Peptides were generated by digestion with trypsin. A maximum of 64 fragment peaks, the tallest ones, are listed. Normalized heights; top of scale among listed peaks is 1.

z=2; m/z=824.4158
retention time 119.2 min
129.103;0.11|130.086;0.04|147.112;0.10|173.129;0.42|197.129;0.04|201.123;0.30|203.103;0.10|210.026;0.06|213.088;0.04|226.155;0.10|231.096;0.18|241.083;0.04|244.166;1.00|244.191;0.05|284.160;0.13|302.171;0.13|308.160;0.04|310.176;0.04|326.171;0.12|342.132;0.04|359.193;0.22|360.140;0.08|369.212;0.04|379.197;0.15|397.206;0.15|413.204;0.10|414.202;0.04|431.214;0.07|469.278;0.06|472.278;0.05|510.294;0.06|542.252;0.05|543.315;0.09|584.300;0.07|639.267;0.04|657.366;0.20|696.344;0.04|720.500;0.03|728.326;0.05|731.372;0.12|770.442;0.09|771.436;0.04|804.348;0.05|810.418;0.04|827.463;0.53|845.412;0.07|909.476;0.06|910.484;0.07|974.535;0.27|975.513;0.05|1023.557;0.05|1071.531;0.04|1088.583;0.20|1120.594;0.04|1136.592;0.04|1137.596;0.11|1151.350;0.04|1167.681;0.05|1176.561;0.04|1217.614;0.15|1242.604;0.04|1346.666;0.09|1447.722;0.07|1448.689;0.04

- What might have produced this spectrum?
  SLTEENFGLNAIDPK
Est. probability: 0.99

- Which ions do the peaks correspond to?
  - 147.112: y1
- 244.166: y2
- 359.193: y3
- 472.278: y4
- 543.315: y5
- 657.366: y6
- 770.442: y7
- 827.463: y8
- 974.535: y9
- 1088.583: y10
- 1217.614: y11
- 1346.666: y12
- 1447.722: y13
- 201.123: b2
- 302.171: b3
- 431.214: b4
- 1176.561: b11
- 129.103: y1-H2O
- 130.086: y1-NH3
- 226.155: y2-H2O
- 1071.531: y10-NH3
- 284.160: b3-H2O
- 413.204: b4-H2O
- 542.252: b5-H2O
- 804.348: b7-NH3
- 173.129: a2
- 203.103: int TE-CO
- 213.088: int DP
- 231.096: int TE
- 326.171: int IDP
- 342.132: int TEE-H2O
- 360.140: int TEE
- 397.206: int AIDP

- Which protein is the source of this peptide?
  Class I SAM-dependent rRNA methyltransferase (GQX37_03435, A0A850FWT4), residues 250 to 264 (not unique: other genes encoding it, 13).

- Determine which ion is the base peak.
  The ion y2 accounts for m/z 244.166: the last 2 residues (PK), charge 1+.

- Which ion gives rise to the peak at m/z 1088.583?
  m/z 1088.583 is assigned as y10, that is, the last 10 residues (NFGLNAIDPK), charge 1+.